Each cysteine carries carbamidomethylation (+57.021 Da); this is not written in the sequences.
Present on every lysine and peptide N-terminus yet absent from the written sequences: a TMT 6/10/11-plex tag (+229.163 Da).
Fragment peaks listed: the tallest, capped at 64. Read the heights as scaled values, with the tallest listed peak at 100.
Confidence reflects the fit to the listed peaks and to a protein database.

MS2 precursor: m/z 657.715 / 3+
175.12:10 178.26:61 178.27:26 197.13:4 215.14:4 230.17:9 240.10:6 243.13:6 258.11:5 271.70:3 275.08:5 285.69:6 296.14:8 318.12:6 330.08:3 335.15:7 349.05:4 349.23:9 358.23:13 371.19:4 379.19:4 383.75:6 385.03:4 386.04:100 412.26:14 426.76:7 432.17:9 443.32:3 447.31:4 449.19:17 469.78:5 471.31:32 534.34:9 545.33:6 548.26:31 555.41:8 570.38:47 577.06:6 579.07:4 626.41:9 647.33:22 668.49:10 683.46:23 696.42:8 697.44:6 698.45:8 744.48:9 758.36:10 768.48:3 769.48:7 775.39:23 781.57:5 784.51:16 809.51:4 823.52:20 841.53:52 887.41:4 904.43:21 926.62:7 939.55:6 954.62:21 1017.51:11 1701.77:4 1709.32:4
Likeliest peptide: QIVLTGILEQVVNCR
How sure: 99%
Bonds covered: 14 of 14 | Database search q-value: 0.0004 | Measured neutral mass: 1970.123 Da | Order not fixed by the main ion series: none
Interpreted peaks: y1 at 175.12, int(LT-H2O) at 197.13, int(LT) at 215.14, tag ion at 230.17, int(EQ-H2O) at 240.10, int(LE) at 243.13, int(EQ) at 258.11, int(NC) at 275.08, y2-NH3 at 318.12, y2 at 335.15, b1 at 358.23, int(LEQ) at 371.19, y3-NH3 at 432.17, a2 at 443.32, y3 at 449.19, b2 at 471.31, y4 at 548.26, b3 at 570.38, y5 at 647.33, b4 at 683.46, y6-NH3 at 758.36, y6 at 775.39, b5 at 784.51, b6-H2O at 823.52, b6 at 841.53, y7 at 904.43, a7 at 926.62, b7 at 954.62, y8 at 1017.51

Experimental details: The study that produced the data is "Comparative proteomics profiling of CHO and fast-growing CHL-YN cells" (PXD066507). Sample source (organism): Cricetulus griseus. Recorded for this sample: tmt channels: CHO-K1-IgG cells, CHL-YN-IgG cells, lung tissue (triplicates); fraction: 23. Protease used: trypsin. Run on Orbitrap Fusion Lumos, fragmented with HCD.